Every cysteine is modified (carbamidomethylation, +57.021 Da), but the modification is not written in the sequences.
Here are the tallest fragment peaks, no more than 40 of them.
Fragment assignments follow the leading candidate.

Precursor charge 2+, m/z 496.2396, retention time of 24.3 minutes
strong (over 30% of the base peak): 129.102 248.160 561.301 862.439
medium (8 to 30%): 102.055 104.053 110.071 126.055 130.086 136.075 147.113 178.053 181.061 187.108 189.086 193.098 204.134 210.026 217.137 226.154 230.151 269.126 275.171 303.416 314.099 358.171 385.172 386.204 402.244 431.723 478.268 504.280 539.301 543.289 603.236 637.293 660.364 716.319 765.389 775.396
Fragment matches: 102.055 -> a1 | 129.102 -> y1-H2O | 130.086 -> y1-NH3 | 147.113 -> y1 | 187.108 -> y2-NH3 | 189.086 -> a2 | 204.134 -> y2 | 275.171 -> y3 | 314.099 -> b3-H2O | 358.171 -> internal GTQA | 386.204 -> y4-NH3 | 431.723 -> y9++ | 504.280 -> y5 | 543.289 -> y6-H2O | 561.301 -> y6 | 660.364 -> y7 | 775.396 -> y8 | 862.439 -> y9
Peptide: ESDVGTQAGK, very high, 99%
Mods: none
Elemental formula: C39H66N12O18
Theoretical neutral mass: 990.4618 Da
Error: +2.9 ppm
Matched intensity: 59%
Backbone bonds with an ion: 8 of 9
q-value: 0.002
Stretches of unproven order: T6-Q7

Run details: The proteins had been digested by trypsin. Acquired on Q Exactive with HCD.